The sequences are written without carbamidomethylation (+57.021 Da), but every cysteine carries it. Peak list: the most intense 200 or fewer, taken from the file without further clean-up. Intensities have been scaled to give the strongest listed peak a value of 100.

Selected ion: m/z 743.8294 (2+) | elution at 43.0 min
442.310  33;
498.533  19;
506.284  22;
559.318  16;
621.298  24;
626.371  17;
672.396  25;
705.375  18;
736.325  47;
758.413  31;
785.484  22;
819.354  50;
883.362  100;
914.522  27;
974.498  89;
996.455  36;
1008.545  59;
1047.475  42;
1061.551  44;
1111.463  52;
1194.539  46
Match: DLFDIM[+15.9949]DDW[+31.9898]LR
Probability: 0.85
PTMs: oxidation on M6 and dioxidation on W9 | Calculated monoisotopic mass: 1485.6446 Da | Error: -0.2 ppm | Backbone bonds with an ion: 4 of 10 | Residues the ladder does not order: D1-F3, D4-I5, D8-R11
Marked peaks: 621.298 = y4; 736.325 = y5; 883.362 = y6; 1047.475 = y8-64; 1111.463 = y8; 1194.539 = y9-64

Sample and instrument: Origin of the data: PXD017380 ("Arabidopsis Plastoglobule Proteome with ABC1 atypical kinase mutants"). Organism of origin: Arabidopsis thaliana. Digested with trypsin. Spectrometer: Q Exactive.